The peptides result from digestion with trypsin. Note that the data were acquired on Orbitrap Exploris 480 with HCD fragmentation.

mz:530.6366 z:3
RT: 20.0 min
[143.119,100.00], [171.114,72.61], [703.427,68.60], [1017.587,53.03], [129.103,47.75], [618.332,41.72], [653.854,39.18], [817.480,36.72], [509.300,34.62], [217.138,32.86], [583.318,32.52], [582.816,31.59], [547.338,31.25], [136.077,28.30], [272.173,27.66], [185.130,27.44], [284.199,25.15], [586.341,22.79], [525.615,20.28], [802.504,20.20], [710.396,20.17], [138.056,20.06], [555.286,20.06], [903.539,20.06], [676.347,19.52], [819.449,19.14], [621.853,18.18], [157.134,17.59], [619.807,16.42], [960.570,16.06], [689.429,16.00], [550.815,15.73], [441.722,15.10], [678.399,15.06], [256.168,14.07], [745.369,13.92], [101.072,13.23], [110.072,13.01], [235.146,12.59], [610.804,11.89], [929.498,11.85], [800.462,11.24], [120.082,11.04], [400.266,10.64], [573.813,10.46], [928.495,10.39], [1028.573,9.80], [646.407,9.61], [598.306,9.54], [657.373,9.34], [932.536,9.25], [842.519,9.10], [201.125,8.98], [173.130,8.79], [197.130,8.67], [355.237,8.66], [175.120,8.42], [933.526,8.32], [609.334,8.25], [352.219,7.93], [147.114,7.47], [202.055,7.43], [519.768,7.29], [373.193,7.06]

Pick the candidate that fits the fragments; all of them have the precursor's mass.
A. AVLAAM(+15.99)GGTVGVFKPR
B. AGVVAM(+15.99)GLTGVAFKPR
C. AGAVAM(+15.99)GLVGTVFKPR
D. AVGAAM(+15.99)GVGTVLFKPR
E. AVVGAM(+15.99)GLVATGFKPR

A, that is, AVLAAM(+15.99)GGTVGVFKPR.

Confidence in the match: very strong
Fragment matches:
120.082,Imm-F
143.119,a2
157.134,LA-CO internal
171.114,b2
173.130,TV-CO internal
175.120,y1
185.130,LA internal
201.125,TV internal
256.168,LAA internal
272.173,y2
284.199,b3
352.219,y6++
355.237,b4
400.266,y3
509.300,y10++
547.338,y4
550.815,y11-CH4SO++
573.813,y11-H2O++
582.816,y11++
583.318,y11++ M+1
609.334,y12-H2O++
618.332,y12++
621.853,y13-CH4SO++
646.407,y5
653.854,y13++
678.399,y14-CH4SO++
703.427,y6
710.396,y14++
802.504,y7
903.539,y8
960.570,y9
1017.587,y10